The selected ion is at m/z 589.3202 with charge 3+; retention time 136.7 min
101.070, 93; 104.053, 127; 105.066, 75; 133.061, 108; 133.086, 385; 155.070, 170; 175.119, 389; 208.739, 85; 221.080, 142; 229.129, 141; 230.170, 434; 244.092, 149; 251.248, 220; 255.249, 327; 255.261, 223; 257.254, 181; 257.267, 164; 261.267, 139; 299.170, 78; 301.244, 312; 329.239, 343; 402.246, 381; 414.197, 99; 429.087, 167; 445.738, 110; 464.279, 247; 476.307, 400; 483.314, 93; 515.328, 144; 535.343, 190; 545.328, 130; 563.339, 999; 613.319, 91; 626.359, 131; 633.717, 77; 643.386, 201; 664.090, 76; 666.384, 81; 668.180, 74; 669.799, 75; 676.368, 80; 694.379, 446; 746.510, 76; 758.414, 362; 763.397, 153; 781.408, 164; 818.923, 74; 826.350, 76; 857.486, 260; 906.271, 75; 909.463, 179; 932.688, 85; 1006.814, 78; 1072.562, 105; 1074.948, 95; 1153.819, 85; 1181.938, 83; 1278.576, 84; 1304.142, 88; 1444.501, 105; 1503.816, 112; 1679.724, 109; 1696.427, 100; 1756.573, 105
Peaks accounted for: y1 (175.119), y4 (402.246), y5 (515.328), y6 (643.386), y7 (758.414), y8 (857.486), y10 (1072.562), b1 (329.239), b2 (476.307), b3 (563.339), b4 (694.379), b5 (781.408), b6 (909.463), y2-NH3 (229.129), y6-NH3 (626.359), b3-H2O (545.328), b4-H2O (676.368), b5-H2O (763.397), a1 (301.244), a3 (535.343), a4 (666.384), int DQ (244.092), int QLG (299.170), int DQLG (414.197), imm Q (101.070), imm M (104.053), tag ion (230.170)
Peptide candidates: {"(tmt)-VFSMSQVDQLGVAR": "99%"}
Elemental formula: C74[13C]4H129N20[15N]O23S
Calculated monoisotopic mass: 1764.9395 Da
Matched intensity: 59%
Bonds covered: 11 of 13
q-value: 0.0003
Neutral mass: 1764.939 Da

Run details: Organism: Cyprinodon variegatus. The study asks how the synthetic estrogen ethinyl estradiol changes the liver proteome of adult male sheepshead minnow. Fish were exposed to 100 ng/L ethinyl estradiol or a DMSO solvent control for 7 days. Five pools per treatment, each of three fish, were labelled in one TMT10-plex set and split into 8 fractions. Sample conditions: run type: fraction series; material: liver; sex: male; TMT mix: 5 ethinyl estradiol 100 ng/L pools and 5 solvent control (DMSO) pools; time: 7 days exposure. The peptides result from digestion with trypsin. Instrument = LTQ Orbitrap Elite.